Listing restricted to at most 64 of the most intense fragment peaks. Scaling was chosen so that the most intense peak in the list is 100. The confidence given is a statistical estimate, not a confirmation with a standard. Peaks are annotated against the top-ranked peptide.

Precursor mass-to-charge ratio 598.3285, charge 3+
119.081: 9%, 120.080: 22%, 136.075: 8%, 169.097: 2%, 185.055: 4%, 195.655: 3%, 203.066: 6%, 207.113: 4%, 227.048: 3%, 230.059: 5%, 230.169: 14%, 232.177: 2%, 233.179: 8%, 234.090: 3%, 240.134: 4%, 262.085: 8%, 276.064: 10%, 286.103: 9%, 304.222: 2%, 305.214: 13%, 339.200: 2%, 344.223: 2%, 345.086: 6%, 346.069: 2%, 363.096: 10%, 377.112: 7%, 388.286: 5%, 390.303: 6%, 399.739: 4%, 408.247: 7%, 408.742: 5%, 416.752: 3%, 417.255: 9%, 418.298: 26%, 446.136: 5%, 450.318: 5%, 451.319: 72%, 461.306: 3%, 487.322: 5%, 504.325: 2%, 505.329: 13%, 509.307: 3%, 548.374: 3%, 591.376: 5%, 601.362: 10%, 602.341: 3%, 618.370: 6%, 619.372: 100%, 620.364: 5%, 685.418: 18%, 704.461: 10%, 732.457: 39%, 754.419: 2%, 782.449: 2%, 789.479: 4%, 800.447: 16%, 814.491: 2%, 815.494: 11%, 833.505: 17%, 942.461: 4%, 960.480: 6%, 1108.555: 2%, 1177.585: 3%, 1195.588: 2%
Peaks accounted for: 451.319 y1 +K(tmtpro) | 685.418 y3 +SF | 800.447 y4 +D | 960.480 y5 +C(cam) | 418.298 b1 +(tmtpro)-I | 505.329 b2 +S | 619.372 b3 +N | 732.457 b4 +I | 833.505 b5 +T | 1108.555 b7 +C(cam)D | 1195.588 b8 +S | 942.461 y5-H2O | 487.322 b2-H2O | 601.362 b3-H2O | 602.341 b3-NH3 | 815.494 b5-H2O | 1177.585 b8-H2O | 390.303 a1 | 591.376 a3 | 704.461 a4 | 185.055 internal DS-H2O | 203.066 internal DS | 234.090 internal TC(cam)-CO | 262.085 internal TC(cam) | 276.064 internal C(cam)D | 345.086 internal C(cam)DS-H2O | 363.096 internal C(cam)DS | 377.112 internal TC(cam)D | 120.080 immonium F | 305.214 intact tag
Leading candidate: (tmtpro)-ISNITC(cam)DSFK(tmtpro)
Confidence: confident, 99%
Could also be: nothing close
Mods: a TMTpro tag on the N-terminus, carbamidomethylation on C6 and a TMTpro tag on K10 | Formula: C66[13C]14H131N15[15N]4O24S | Precursor error: -2.8 ppm | Source protein: Phytanoyl-CoA hydroxylase-interacting protein-like (PHYHIPL, Q96FC7) | Organism: Homo sapiens | Measured neutral mass: 1791.964 Da

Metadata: Sample from Homo sapiens. Recorded for this sample: run type: fraction series; material: spinal cord tissue; extract: high-pH reversed-phase peptide fraction; fraction: 05. Digestion enzyme: trypsin. Acquired on Orbitrap Astral with HCD.